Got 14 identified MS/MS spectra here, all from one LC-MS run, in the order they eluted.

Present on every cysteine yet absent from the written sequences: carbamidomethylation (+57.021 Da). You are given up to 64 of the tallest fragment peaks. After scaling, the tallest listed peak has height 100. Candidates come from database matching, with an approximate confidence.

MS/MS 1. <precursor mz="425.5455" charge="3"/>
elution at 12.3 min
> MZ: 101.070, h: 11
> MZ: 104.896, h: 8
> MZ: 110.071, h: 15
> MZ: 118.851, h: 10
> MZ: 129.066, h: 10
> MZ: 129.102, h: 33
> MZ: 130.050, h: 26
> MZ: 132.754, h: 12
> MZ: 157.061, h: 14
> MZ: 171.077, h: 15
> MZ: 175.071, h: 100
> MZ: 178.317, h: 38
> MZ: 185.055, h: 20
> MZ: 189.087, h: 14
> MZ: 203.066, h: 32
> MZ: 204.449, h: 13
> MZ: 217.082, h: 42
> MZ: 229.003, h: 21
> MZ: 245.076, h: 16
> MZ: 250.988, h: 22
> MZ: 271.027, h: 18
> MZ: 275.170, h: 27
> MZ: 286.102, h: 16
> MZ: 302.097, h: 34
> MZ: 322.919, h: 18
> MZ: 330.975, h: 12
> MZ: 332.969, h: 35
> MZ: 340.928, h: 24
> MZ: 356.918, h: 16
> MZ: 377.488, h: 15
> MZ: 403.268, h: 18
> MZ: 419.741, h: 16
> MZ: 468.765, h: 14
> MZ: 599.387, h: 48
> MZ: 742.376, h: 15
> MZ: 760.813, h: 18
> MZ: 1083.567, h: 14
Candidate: DSTDEGAPVKAGK - 0.90
Share of listed intensity explained: 41%
Order not fixed by the main ion series: D1-S2, T3-A7, P8-V9, A11-K13
Marked peaks: y1-H2O = 129.102, a2 = 175.071, b2-H2O = 185.055, b2 = 203.066, y3 = 275.170, b3-H2O = 286.102, int. DEG = 302.097, y4 = 403.268, y9-H2O++ = 419.741, y6 = 599.387

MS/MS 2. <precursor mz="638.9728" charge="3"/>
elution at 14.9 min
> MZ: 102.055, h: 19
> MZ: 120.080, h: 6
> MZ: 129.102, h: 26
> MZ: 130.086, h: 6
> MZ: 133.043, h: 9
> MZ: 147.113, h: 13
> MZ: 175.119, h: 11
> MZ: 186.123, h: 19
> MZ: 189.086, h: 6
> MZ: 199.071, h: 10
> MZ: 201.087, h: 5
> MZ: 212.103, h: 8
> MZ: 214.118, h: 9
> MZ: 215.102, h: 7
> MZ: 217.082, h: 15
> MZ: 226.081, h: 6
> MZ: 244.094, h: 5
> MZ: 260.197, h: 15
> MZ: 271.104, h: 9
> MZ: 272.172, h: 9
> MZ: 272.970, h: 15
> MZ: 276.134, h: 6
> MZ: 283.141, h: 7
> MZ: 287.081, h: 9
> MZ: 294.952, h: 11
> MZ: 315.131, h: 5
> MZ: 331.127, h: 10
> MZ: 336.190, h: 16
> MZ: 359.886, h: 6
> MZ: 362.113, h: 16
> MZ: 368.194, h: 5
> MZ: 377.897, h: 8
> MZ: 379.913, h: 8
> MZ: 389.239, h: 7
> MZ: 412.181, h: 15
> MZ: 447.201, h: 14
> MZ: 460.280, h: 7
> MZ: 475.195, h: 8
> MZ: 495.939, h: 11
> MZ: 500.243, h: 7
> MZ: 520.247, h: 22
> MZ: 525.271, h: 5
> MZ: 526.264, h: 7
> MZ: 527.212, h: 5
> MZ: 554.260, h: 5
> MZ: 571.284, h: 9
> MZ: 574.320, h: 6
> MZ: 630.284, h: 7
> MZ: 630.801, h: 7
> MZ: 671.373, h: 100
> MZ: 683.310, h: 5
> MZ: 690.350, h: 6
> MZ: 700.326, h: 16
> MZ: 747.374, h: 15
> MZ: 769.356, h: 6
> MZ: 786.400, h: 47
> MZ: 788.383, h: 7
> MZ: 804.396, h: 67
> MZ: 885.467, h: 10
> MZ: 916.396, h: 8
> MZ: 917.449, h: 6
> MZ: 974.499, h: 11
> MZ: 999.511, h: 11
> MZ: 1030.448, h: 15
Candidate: AGKENAESENVDPNAELK - 0.99
Share of listed intensity explained: 49%
Order not fixed by the main ion series: A1-N5, S8-E9
Marked peaks: imm. E = 102.055, b3-H2O++ = 120.080, y1-H2O = 129.102, y1-NH3 = 130.086, y1 = 147.113, y2 = 260.197, int. PNA = 283.141, int. ENA = 315.131, int. SEN = 331.127, y6++ = 336.190, b4-H2O = 368.194, y3 = 389.239, int. PNAE = 412.181, y4 = 460.280, b5 = 500.243, int. PNAEL = 525.271, b6-NH3 = 554.260, b6 = 571.284, y5 = 574.320, y6 = 671.373, b7 = 700.326, y7 = 786.400, y8 = 885.467, b9 = 916.396, y9 = 999.511, b10 = 1030.448
Likely co-fragmented peptide: GSCGIGGGIGGGSSR (2+, m/z 639.80): y1 = 175.119, b4 = 362.113, b5 = 475.195, y6 = 520.247, y8 = 690.350, y9 = 747.374, y10 = 804.396, y12 = 974.499

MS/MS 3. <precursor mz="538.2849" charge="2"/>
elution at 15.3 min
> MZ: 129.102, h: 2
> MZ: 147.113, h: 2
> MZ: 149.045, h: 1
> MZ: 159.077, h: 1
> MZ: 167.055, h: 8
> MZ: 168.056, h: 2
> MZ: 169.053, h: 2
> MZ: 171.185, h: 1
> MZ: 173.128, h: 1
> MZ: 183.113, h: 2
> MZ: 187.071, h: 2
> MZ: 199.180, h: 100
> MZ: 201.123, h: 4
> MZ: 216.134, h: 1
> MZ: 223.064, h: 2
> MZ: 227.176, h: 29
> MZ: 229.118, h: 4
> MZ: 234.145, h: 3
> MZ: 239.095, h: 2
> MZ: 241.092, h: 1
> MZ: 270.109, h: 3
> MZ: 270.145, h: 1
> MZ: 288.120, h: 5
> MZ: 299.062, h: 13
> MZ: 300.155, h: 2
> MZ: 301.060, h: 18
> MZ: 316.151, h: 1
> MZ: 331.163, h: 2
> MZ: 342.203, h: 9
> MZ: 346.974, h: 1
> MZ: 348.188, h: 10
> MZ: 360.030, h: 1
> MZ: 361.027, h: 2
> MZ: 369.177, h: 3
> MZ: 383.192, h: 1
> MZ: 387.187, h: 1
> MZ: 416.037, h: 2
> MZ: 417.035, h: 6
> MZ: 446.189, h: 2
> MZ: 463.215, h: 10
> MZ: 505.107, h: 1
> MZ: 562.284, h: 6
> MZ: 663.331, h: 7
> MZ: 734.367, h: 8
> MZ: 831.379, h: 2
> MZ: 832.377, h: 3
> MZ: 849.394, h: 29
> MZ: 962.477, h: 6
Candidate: ILDATVDNSK - 0.99
Share of listed intensity explained: 78%
Order not fixed by the main ion series: none
Marked peaks: y1-H2O = 129.102, y1 = 147.113, int. DA-CO = 159.077, int. TV-CO = 173.128, int. TV-H2O = 183.113, int. DA = 187.071, a2 = 199.180, int. TV = 201.123, y2-H2O = 216.134, b2 = 227.176, int. LD = 229.118, y2 = 234.145, int. DAT-H2O = 270.109, int. DAT = 288.120, int. LDA = 300.155, int. TVD = 316.151, y3-NH3 = 331.163, b3 = 342.203, y3 = 348.188, int. DATV = 387.187, y4-NH3 = 446.189, y4 = 463.215, y5 = 562.284, y6 = 663.331, y7 = 734.367, y8-H2O = 831.379, y8 = 849.394, y9 = 962.477

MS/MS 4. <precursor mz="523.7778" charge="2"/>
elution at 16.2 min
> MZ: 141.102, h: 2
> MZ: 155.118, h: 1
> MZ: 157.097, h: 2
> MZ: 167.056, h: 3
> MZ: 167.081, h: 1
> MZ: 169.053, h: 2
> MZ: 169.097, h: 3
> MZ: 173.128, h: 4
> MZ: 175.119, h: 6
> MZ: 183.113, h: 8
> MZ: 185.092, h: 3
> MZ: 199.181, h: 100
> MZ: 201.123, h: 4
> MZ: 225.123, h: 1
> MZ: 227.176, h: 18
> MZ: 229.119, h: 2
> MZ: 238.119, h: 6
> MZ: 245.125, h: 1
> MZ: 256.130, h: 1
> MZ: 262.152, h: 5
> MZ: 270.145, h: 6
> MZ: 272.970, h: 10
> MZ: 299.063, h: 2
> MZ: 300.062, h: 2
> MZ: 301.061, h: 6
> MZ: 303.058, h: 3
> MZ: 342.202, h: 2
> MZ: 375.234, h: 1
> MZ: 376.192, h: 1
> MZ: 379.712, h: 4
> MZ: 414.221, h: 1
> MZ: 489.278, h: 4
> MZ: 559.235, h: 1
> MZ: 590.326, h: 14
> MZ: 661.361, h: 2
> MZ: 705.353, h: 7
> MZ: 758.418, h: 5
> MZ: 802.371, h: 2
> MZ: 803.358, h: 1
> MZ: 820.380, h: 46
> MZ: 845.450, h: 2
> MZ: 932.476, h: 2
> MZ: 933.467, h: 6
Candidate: LIDDTNISR - 0.99
Share of listed intensity explained: 71%
Order not fixed by the main ion series: none
Marked peaks: y1 = 175.119, a2 = 199.181, b2 = 227.176, int. ID = 229.119, y2-NH3 = 245.125, y2 = 262.152, b3 = 342.202, y3 = 375.234, y4 = 489.278, y5 = 590.326, y6 = 705.353, y7-H2O = 802.371, y7-NH3 = 803.358, y7 = 820.380, y8 = 933.467
Likely co-fragmented peptide: LSSPATLNSR (2+, m/z 523.29): b2 = 201.123, y3 = 376.192, y6 = 661.361, y7 = 758.418, y8 = 845.450, y9 = 932.476

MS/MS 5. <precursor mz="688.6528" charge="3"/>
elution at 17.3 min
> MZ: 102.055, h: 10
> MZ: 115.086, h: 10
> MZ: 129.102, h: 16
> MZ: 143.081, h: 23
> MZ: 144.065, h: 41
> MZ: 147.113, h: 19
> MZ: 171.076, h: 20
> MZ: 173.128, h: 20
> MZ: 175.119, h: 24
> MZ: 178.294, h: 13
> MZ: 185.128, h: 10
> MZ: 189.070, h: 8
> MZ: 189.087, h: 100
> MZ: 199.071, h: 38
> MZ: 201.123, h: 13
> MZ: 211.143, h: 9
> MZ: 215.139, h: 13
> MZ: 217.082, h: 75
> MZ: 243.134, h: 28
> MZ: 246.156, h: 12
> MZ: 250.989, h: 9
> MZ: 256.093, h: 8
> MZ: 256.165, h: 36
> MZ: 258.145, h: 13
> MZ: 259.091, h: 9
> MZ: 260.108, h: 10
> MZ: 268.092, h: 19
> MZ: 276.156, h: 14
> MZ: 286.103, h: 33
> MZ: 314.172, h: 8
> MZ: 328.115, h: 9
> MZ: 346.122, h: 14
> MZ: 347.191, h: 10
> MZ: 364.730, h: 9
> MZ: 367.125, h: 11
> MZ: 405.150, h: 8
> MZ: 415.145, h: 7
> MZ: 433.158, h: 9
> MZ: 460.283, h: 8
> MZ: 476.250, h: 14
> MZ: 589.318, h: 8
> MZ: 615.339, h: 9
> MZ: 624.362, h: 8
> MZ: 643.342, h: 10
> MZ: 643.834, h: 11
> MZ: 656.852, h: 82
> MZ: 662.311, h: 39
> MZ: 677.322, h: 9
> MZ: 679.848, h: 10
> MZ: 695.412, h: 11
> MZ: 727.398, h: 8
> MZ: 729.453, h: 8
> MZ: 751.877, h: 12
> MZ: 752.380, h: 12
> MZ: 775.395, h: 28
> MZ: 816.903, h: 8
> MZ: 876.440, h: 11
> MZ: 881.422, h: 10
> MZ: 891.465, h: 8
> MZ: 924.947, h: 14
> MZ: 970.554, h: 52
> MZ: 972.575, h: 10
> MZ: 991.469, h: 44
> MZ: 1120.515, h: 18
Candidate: DTSEEGSEMQPGKVELAEK - 0.99
Share of listed intensity explained: 40%
Order not fixed by the main ion series: D1-T2, S3-E4, G6-S7, M9-Q10, P11-V14
Marked peaks: imm. E = 102.055, y1-H2O = 129.102, y1 = 147.113, a2 = 189.087, b2-H2O = 199.071, b2 = 217.082, y2-H2O = 258.145, y2 = 276.156, b3-H2O = 286.103, int. ELA = 314.172, int. SEE-H2O = 328.115, int. SEE = 346.122, y3 = 347.191, b4-H2O = 415.145, b4 = 433.158, y4 = 460.283, y5 = 589.318, y11++ = 615.339, y12++ = 679.848, y14++ = 751.877, y14++ isotope = 752.380, y9 = 970.554
Likely co-fragmented peptide: AALENTLGETEAR (2+, m/z 687.85): b2 = 143.081, y1 = 175.119, y2 = 246.156, b3 = 256.165, y4 = 476.250, y6 = 662.311, y7 = 775.395, y8 = 876.440

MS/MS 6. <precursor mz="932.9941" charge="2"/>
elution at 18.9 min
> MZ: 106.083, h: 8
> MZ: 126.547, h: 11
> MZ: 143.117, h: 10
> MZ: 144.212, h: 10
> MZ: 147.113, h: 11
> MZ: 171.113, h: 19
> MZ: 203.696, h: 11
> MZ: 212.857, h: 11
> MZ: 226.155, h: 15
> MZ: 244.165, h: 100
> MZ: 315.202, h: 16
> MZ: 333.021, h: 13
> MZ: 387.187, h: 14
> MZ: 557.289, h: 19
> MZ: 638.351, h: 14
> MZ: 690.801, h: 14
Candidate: VALGTDVASHNTALAEAPK - 0.90
Share of listed intensity explained: 73%
Order not fixed by the main ion series: V1-A2, L3-D6, V7-E16
Marked peaks: a2 = 143.117, y1 = 147.113, b2 = 171.113, y2-H2O = 226.155, y2 = 244.165, y3 = 315.202, int. LGTD = 387.187, b6 = 557.289, b7-H2O = 638.351

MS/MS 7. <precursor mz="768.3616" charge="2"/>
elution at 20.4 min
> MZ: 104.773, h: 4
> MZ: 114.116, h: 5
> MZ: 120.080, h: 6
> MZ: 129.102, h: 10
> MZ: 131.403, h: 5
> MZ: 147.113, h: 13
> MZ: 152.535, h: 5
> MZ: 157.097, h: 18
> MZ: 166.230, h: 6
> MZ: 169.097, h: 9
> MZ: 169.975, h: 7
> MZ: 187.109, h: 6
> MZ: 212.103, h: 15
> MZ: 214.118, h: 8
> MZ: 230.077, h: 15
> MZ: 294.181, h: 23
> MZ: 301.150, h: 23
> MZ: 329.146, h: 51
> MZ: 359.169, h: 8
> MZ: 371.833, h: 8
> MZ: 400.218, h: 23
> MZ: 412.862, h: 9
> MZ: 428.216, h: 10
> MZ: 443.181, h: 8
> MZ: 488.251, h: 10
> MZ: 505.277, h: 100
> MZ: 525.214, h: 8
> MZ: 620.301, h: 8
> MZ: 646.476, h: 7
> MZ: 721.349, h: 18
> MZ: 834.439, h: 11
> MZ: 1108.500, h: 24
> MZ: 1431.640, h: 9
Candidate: VGGDVNCLTDPNFK - 0.99
Share of listed intensity explained: 81%
Order not fixed by the main ion series: V1-G2, N6-C7, P11-N12
Marked peaks: imm. F = 120.080, a2 = 129.102, y1 = 147.113, b2 = 157.097, int. PN = 212.103, b3 = 214.118, int. GGD = 230.077, y2 = 294.181, a4 = 301.150, b4 = 329.146, int. PNF = 359.169, a5 = 400.218, b5 = 428.216, y4-NH3 = 488.251, y4 = 505.277, y5 = 620.301, y6 = 721.349, y7 = 834.439, y9 = 1108.500

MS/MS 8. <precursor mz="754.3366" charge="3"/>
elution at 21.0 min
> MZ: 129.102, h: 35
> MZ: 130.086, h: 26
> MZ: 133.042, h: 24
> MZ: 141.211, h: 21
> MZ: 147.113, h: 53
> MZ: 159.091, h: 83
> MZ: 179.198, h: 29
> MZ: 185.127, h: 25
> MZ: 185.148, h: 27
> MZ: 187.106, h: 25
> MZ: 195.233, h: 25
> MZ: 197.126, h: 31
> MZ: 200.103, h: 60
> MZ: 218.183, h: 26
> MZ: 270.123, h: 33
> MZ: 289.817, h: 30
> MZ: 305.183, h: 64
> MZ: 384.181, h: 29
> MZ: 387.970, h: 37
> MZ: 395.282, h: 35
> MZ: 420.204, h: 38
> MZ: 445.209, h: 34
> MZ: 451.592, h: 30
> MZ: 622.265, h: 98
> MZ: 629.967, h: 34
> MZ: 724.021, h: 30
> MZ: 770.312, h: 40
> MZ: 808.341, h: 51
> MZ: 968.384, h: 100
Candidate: AQQM(ox)HTGPVLDVCWSDDGTK - 0.90
Share of listed intensity explained: 60%
Order not fixed by the main ion series: A1-Q2, Q3-G7, P8-V12, S15-D16, G18-T19
Marked peaks: y1-H2O = 129.102, y1-NH3 = 130.086, imm. C(cam) = 133.042, y1 = 147.113, imm. W = 159.091, int. PV = 197.126, b2 = 200.103, y3 = 305.183, y4 = 420.204, y6 = 622.265, b7 = 770.312, y7 = 808.341, y8 = 968.384

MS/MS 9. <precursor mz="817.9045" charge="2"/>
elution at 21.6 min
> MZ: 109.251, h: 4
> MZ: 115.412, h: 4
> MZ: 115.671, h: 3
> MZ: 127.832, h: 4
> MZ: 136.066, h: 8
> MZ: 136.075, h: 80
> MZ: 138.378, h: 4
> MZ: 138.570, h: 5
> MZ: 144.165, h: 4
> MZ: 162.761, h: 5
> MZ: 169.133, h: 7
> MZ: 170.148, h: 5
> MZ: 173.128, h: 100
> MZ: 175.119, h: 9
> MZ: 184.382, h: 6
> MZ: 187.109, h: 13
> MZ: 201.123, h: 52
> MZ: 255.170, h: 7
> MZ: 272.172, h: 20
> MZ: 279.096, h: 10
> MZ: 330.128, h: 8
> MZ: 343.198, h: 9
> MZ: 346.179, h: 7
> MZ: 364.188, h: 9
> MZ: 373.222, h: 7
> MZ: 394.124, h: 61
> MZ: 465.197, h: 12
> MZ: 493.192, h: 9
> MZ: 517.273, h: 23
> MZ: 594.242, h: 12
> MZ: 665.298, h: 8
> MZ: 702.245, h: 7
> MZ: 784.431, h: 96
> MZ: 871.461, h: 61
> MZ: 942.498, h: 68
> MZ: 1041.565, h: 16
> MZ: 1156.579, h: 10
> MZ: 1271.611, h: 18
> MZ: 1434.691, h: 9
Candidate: SIYDDVASPGLGSTPR - 0.99
Share of listed intensity explained: 84%
Order not fixed by the main ion series: S1-I2, P9-L11, G12-S13
Marked peaks: imm. Y = 136.075, a2 = 173.128, y1 = 175.119, b2 = 201.123, y2 = 272.172, int. YD = 279.096, int. DDV = 330.128, b3-H2O = 346.179, b3 = 364.188, y3 = 373.222, int. YDD = 394.124, int. YDDV = 493.192, y5 = 517.273, b5 = 594.242, y8 = 784.431, y9 = 871.461, y10 = 942.498, y11 = 1041.565, y13 = 1271.611, y14 = 1434.691

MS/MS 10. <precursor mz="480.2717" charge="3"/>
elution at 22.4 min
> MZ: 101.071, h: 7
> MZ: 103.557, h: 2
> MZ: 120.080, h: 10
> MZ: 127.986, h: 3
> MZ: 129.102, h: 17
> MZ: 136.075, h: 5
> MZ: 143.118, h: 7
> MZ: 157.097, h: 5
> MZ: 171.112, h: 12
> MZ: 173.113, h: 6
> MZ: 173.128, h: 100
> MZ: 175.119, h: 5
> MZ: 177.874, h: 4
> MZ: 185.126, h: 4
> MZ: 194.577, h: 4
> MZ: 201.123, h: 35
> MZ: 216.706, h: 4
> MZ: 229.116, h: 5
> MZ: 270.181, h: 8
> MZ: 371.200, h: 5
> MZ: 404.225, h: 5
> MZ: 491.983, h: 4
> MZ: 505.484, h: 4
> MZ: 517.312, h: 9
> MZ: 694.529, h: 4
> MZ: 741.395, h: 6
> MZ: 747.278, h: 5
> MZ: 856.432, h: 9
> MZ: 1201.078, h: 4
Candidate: TVLGVLDSHLQTR - 0.99
Share of listed intensity explained: 79%
Order not fixed by the main ion series: T1-V2, L3-L6, S8-H9, Q11-T12
Marked peaks: imm. Q = 101.071, int. GV-CO = 129.102, int. LG-CO = 143.118, int. GV = 157.097, int. LG = 171.112, a2 = 173.128, y1 = 175.119, b2 = 201.123, int. LD = 229.116, int. VLG = 270.181, y6++ = 371.200, y3 = 404.225, y4 = 517.312, y6 = 741.395, y7 = 856.432

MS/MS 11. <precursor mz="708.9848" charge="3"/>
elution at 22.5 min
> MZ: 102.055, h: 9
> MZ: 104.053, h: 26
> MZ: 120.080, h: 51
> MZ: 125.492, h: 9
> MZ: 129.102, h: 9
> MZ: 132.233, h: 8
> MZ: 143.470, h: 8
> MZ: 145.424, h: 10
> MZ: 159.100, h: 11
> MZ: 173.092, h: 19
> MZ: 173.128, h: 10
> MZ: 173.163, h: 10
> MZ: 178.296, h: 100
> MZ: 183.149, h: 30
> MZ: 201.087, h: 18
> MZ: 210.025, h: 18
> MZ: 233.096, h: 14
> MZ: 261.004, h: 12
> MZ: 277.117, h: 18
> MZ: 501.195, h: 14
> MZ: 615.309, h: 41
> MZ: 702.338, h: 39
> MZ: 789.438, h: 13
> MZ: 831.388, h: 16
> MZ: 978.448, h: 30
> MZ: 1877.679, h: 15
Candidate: AEDNADTVTMVFESPNQEK - 0.90
Share of listed intensity explained: 54%
Order not fixed by the main ion series: A1-E2, D3-A5, D6-V11, P15-K19
Marked peaks: imm. E = 102.055, imm. M = 104.053, imm. F = 120.080, y1-H2O = 129.102, a2 = 173.092, b2 = 201.087, int. TM = 233.096, int. FE = 277.117, b5 = 501.195, y5 = 615.309, y6 = 702.338, y7 = 831.388, y8 = 978.448

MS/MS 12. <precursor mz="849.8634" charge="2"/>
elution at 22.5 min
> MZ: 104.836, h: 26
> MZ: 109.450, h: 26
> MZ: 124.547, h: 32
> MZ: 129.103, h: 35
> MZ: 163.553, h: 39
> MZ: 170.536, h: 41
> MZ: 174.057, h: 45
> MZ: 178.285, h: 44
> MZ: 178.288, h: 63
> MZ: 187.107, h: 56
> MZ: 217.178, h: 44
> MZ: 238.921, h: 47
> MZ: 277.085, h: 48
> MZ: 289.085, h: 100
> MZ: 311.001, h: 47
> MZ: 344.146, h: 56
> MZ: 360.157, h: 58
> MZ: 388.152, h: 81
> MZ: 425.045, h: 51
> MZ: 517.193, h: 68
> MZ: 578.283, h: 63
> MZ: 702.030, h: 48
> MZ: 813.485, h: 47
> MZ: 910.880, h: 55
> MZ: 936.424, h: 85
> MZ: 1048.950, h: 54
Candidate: (ac)-MDVEM(ox)VESAAGESGTK - 0.90
Share of listed intensity explained: 43%
Order not fixed by the main ion series: M5-V6, E7-A10, G11-K16
Marked peaks: y1-H2O = 129.103, b1 = 174.057, b2 = 289.085, int. DVE = 344.146, a3 = 360.157, b3 = 388.152, b4 = 517.193, y6 = 578.283, y10 = 936.424

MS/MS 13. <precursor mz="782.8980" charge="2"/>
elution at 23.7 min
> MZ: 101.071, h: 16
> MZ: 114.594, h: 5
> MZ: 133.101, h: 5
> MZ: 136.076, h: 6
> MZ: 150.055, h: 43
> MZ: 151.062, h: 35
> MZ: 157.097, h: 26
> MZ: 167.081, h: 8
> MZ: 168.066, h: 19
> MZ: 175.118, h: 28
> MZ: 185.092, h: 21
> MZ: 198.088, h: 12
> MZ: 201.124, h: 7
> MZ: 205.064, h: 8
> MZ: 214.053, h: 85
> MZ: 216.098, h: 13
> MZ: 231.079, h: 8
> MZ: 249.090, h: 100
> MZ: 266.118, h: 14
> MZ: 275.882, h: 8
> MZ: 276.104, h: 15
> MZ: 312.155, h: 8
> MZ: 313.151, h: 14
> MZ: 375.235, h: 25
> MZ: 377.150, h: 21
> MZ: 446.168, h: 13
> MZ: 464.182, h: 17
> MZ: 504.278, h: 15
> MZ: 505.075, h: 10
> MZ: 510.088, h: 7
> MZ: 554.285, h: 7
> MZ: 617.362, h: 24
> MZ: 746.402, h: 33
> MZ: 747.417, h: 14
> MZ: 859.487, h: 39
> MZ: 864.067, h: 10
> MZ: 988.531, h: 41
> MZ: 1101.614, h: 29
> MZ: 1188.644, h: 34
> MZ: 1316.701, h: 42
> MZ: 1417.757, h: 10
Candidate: TM(ox)QSLEIELESLR - 0.99
Share of listed intensity explained: 63%
Order not fixed by the main ion series: T1-M2, S11-L12
Marked peaks: imm. Q = 101.071, y1 = 175.118, b2-CH4SO = 185.092, int. QS-H2O = 198.088, int. SL = 201.124, int. QS = 216.098, b2-H2O = 231.079, b2 = 249.090, int. M(ox)Q = 276.104, b3-CH4SO = 313.151, y3 = 375.235, b3 = 377.150, b4-H2O = 446.168, b4 = 464.182, y4 = 504.278, y5 = 617.362, y6 = 746.402, y7 = 859.487, y8 = 988.531, y9 = 1101.614, y10 = 1188.644, y11 = 1316.701

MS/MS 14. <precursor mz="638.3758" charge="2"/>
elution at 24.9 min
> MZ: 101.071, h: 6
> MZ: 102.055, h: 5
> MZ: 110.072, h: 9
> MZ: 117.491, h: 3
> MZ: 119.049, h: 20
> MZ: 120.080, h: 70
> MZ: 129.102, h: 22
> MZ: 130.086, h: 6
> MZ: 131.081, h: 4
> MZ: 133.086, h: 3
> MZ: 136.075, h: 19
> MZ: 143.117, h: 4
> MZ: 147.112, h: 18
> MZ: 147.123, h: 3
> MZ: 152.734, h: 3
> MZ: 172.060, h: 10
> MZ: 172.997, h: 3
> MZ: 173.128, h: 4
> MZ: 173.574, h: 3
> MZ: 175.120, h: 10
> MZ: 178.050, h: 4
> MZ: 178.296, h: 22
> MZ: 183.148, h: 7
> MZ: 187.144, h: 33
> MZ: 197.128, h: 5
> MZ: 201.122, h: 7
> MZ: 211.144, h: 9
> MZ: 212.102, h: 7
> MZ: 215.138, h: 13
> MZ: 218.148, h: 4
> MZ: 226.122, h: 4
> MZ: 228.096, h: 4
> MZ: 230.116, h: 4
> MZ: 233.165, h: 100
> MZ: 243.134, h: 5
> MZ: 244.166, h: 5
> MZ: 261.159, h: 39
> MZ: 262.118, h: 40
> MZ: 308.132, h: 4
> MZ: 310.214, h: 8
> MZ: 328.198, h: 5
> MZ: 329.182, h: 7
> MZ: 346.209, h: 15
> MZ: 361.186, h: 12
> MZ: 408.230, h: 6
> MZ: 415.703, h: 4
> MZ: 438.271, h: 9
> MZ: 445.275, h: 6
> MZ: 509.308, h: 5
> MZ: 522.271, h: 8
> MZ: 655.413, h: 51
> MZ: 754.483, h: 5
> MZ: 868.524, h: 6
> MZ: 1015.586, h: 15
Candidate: FIFNVPLVQAK - 0.99
Share of listed intensity explained: 70%
Order not fixed by the main ion series: F1-I2, P6-L7
Marked peaks: imm. Q = 101.071, imm. F = 120.080, y1-H2O = 129.102, y1-NH3 = 130.086, y1 = 147.112, int. PL-CO = 183.148, int. VP = 197.128, y2-NH3 = 201.122, int. PL = 211.144, y2 = 218.148, a2 = 233.165, b2 = 261.159, int. FN = 262.118, int. VPL = 310.214, y3-H2O = 328.198, y3-NH3 = 329.182, y3 = 346.209, int. FNV = 361.186, b3 = 408.230, int. PLVQ = 438.271, y4 = 445.275, int. PLVQA = 509.308, b4 = 522.271, y6 = 655.413, y7 = 754.483, y8 = 868.524, y9 = 1015.586

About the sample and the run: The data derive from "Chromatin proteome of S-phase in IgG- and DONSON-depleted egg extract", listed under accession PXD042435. Source organism: Xenopus laevis. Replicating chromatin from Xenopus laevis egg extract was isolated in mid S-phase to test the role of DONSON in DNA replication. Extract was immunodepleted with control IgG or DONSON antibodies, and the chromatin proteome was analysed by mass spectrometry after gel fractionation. Experimental condition: material: egg extract replicating chromatin; fraction: band 09. The peptides result from digestion with trypsin. Which instrument? Orbitrap Fusion Lumos.